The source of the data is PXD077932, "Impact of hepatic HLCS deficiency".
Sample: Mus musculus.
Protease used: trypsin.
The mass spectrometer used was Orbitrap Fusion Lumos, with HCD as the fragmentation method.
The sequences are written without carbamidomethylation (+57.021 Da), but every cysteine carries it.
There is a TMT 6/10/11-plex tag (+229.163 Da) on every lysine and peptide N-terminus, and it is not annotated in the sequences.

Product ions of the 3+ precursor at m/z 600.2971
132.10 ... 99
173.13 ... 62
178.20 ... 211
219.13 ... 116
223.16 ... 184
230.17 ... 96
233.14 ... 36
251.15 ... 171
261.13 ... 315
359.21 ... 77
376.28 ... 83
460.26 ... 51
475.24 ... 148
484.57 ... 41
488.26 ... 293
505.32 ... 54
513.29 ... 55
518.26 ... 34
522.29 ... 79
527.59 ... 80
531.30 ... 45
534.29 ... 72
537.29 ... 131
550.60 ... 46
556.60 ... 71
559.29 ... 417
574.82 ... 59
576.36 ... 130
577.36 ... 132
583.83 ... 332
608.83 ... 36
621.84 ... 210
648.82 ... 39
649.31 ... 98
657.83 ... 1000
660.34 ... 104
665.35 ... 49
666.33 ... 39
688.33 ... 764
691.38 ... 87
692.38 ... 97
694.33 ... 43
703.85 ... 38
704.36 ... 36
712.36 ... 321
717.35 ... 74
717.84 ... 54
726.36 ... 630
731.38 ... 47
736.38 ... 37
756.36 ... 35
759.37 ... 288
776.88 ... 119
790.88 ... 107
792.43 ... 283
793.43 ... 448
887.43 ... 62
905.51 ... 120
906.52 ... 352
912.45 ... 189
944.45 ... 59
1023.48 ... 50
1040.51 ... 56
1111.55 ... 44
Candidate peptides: {"EEAEAQGVRDHESL": 0.99}
Modified residues: only the fixed ones
Calculated monoisotopic mass: 1797.8696 Da
Precursor error: -0.1 ppm
Matched intensity: 50%
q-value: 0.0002
Observed mass: 1797.869 Da
Peak annotations:
132.10  y1
219.13  y2
230.17  intact tag
359.21  b1
460.26  a2
488.26  b2
531.30  a3
559.29  b3
648.82  b10-H2O++
649.31  b10-NH3++
657.83  b10++
660.34  a4
688.33  b4
717.35  b11-H2O++
717.84  b11-NH3++
726.36  b11++
731.38  a5
756.36  y6
759.37  b5
790.88  b12++
887.43  b6
912.45  y8
944.45  b7
1023.48  y9-NH3
1040.51  y9
1111.55  y10